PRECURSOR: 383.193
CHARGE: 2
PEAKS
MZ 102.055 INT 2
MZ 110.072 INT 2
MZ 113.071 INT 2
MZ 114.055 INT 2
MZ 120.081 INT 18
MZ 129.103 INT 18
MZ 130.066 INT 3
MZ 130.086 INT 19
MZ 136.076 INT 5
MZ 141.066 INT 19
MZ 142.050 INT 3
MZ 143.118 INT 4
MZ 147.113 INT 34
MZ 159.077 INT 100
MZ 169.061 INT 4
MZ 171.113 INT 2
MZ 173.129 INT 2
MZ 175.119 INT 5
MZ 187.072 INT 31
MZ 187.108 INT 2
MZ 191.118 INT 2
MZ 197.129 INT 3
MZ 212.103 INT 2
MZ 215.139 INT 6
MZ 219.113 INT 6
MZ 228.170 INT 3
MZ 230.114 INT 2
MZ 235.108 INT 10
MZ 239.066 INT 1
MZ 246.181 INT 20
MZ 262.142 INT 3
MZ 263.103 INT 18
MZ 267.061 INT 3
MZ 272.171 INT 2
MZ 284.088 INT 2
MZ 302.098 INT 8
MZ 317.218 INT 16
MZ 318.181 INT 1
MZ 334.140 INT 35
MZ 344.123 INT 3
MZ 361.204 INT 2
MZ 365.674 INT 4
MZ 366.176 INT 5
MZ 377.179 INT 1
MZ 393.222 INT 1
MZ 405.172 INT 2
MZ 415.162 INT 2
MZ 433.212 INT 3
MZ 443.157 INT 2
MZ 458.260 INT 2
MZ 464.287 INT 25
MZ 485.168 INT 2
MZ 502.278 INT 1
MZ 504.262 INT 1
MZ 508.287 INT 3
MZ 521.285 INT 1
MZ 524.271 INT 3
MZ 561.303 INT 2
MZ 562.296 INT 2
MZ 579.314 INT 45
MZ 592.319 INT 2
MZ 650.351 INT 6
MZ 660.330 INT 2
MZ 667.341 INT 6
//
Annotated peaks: 147.113 is y1, 246.181 is y2, 317.218 is y3, 464.287 is y4, 579.314 is y5, 650.351 is y6, 187.072 is b2, 302.098 is b3, 129.103 is y1-H2O, 130.086 is y1-NH3, 228.170 is y2-H2O, 561.303 is y5-H2O, 169.061 is b2-H2O, 284.088 is b3-H2O, 159.077 is a2, 143.118 is internal AV-CO, 171.113 is internal AV, 191.118 is internal FA-CO, 219.113 is internal FA, 235.108 is internal DF-CO, 263.103 is internal DF, 318.181 is internal FAV, 334.140 is internal ADF, 120.081 is immonium F
Match: DADFAVK - 99%
Modifications: none | Elemental formula: C34H52N8O12 | Matched intensity: 78% | Taxon: Burkholderia thailandensis | Neutral mass: 764.371 Da | Stretches of unproven order: none

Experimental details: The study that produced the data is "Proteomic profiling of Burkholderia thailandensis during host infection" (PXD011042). Species in the dataset: Homo sapiens and Burkholderia thailandensis. Conditions of this sample: extract: total lysate (input); fraction: gel band 10. The protein sample was treated with trypsin for digestion. Which instrument? Q Exactive.